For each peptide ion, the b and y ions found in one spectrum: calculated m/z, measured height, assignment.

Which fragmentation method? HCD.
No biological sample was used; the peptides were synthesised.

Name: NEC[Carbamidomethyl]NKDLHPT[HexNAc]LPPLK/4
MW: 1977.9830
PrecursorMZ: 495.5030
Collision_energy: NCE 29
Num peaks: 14
147.1128 77 y1
227.6548 6 y4^2+
244.0928 26 b2
260.1969 8 y2
357.2496 18 y3
404.1234 7 b3
454.3024 100 y4
506.2193 71 b8^2+
567.3865 15 y5
579.3065 8 y13^3+
667.3718 6 y10^2+
761.2883 71 b6
874.3723 23 b7
1011.4313 32 b8

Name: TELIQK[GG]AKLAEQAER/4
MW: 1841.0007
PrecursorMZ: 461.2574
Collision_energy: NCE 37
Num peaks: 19
175.1190 49 y1
188.1030 2 y3^2+
231.0975 100 b2
304.1616 29 y2
344.1816 39 b3
375.1987 72 y3
457.2657 5 b4
472.7616 3 y8^2+
503.2572 39 y4
508.2802 4 y9^2+
629.3491 9 y10^2+
632.2998 16 y5
693.3784 4 y11^2+
703.3369 24 y6
749.9205 3 y12^2+
816.4210 20 y7
944.5160 8 y8
1015.5531 10 y9
1257.6909 1 y10

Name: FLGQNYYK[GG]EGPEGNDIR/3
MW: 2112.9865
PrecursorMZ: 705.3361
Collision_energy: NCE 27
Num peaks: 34
175.1190 10 y1
261.1598 38 b2
288.2030 66 y2
318.1812 7 b3
400.6985 33 y7^2+
403.2299 5 y3
429.2092 25 y8^2+
446.2398 5 b4
517.2729 6 y4
560.2827 5 b5
564.7773 1 b8^2+
574.2944 42 y5
614.7994 21 y10^2+
657.8093 1 b10^2+
696.3311 28 y11^2+
703.3369 17 y6
723.3461 10 b6
777.8628 17 y12^2+
800.3897 61 y7
834.8843 21 y13^2+
857.4112 100 y8
886.4094 9 b7
898.9136 6 y14^2+
927.4243 75 y15^2+
970.4447 1 b16^2+
983.9663 10 y16^2+
986.4537 62 y9
1128.5472 3 b8
1228.5917 19 y10
1257.5898 6 b9
1314.6113 4 b10
1391.6550 13 y11
1554.7183 3 y12
1668.7612 2 y13

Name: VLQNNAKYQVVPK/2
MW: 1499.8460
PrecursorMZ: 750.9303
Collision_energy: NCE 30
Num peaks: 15
147.1128 10 y1
213.1598 14 b2
244.1656 100 y2
341.2183 9 b3
343.2340 16 y3
442.3024 4 y4
455.2613 4 b4
570.3610 5 y5
644.8541 6 y11^2+
733.4243 15 y6
1046.5994 11 y9
1158.6266 11 b10
1160.6422 24 y10
1257.6949 8 b11
1288.7008 9 y11

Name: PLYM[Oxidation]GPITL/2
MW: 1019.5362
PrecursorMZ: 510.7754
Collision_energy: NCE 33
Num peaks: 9
132.1019 93 y1
211.1441 21 b2
233.1496 100 y2
374.2074 16 b3
521.2429 25 b4
578.2643 55 b5
675.3171 15 b6
788.4011 32 b7
889.4488 9 b8